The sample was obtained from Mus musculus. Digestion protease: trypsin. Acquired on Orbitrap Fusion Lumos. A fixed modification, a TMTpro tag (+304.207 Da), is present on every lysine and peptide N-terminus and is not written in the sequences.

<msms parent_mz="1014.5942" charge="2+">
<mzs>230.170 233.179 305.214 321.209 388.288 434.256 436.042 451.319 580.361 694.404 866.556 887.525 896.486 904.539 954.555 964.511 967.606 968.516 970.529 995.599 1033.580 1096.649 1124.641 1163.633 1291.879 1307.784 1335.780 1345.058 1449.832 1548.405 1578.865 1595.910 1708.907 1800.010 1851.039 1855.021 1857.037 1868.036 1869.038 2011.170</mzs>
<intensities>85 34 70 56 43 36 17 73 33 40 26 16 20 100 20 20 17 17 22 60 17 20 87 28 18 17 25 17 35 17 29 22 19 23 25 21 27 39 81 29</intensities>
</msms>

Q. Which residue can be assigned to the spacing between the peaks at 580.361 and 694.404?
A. The two peaks differ by 114.043; this matches asparagine (N), residue mass 114.043.

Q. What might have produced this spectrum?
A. EKEEPLNEK - very high, 99%

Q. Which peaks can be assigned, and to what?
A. y5 904.54, b4 1124.64, y1 451.32, tag ion 305.21, b3 995.60, y3 694.40, b1 434.26, y2 580.36, b2 866.56, a4 1096.65, a3 967.61, y6 1033.58

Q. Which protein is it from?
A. Mitochondrial inner membrane m-AAA protease component AFG3L2 (Afg3l2, Q8JZQ2), residues 791 to 799.

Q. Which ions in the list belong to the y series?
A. y1, y2, y3, y5 and y6.

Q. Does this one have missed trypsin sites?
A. Yes: after K2 (1 in all).

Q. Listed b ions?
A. b1, b2, b3 and b4.